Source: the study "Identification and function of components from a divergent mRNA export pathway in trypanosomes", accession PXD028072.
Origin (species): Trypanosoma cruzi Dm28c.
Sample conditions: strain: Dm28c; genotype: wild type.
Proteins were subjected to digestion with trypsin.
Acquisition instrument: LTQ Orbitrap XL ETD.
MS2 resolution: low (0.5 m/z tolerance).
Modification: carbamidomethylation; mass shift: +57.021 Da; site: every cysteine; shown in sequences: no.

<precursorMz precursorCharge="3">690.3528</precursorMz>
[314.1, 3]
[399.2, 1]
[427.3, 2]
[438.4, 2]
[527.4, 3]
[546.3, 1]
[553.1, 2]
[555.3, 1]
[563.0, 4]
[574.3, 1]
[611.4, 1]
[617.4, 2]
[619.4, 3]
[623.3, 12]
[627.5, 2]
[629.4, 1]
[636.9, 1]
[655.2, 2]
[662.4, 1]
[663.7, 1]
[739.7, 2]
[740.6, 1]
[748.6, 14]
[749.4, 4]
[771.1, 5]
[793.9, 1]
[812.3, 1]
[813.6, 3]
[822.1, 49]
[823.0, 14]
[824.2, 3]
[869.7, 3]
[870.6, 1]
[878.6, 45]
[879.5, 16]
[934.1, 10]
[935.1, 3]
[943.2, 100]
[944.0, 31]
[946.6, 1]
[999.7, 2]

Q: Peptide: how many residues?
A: 17 amino acid residues.

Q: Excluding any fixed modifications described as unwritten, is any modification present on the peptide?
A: The answer is no.

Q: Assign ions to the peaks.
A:
527.4 → y8²⁺
563.0 → y9²⁺
619.4 → y10²⁺
748.6 → y12²⁺
822.1 → y13²⁺
878.6 → y14²⁺
943.2 → y15²⁺
314.1 → b3
934.1 → y15-H2O²⁺
623.3 → y15-H2O³⁺

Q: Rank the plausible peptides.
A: ALELFEEIAENKEDYKK (prob. 99%)